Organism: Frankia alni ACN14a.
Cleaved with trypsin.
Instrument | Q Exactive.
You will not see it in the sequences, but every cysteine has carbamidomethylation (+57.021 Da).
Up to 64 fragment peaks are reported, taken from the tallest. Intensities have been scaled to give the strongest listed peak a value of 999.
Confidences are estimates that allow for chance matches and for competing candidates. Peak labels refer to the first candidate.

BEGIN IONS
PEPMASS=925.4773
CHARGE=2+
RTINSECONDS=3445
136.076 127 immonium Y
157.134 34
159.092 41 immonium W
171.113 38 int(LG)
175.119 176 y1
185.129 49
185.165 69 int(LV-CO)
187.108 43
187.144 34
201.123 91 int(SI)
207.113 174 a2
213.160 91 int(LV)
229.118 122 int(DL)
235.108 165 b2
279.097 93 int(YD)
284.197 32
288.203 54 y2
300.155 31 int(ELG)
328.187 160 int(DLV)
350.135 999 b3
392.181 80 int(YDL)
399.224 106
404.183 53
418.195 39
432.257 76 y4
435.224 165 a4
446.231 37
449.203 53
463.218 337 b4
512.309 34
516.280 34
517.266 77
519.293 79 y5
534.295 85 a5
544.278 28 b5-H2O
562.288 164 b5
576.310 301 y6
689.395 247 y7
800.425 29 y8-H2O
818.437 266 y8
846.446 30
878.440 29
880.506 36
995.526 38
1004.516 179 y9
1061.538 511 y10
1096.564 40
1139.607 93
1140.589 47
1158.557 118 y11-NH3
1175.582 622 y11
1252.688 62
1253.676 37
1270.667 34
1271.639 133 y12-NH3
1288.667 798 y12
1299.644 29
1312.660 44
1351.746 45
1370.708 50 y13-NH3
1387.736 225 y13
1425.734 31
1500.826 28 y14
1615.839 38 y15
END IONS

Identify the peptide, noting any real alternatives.
AYDLVLNGWELGSGSIR - near certain, 99%

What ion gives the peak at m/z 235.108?
The annotation at m/z 235.108 is b2, which stands for the first 2 residues (AY), charge 1+.